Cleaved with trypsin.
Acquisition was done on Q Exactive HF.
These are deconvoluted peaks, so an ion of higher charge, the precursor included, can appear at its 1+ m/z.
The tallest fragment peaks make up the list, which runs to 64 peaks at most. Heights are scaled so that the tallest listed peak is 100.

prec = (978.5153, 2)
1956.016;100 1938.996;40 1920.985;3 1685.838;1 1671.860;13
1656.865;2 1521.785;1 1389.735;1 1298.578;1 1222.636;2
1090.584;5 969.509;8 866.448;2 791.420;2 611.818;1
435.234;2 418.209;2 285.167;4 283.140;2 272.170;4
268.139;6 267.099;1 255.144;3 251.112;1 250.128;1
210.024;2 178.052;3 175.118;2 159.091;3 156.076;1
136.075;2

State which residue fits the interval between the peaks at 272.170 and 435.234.
The distance between the peaks is 163.064, which fits the residue mass of tyrosine (Y), 163.063.

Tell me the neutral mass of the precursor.
Subtract 1.00728 from the m/z and multiply the result by 2: 1955.016 Da.

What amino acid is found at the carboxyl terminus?
It is arginine (R).

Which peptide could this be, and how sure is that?
QRPGQGLEWIGWIYPR (99%)

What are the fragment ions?
136.075: Y immonium
159.091: W immonium
175.118: y1
255.144: y2-NH3
268.139: b2-NH3
272.170: y2
283.140: int PGQ
285.167: b2
418.209: y3-NH3
435.234: y3
611.818: b11++
791.420: y6
866.448: b8
969.509: prec-H2O++
1090.584: y8
1222.636: b11
1389.735: y11
1521.785: b13
1671.860: y14
1956.016: prec

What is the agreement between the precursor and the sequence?
theoretical_mz=978.5156; error=-0.3 ppm.

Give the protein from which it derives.
Immunoglobulin heavy variable 1-85 (Ighv1-85, A0A075B5Y6), residues 58 to 73 (not unique: other genes encoding it, 2).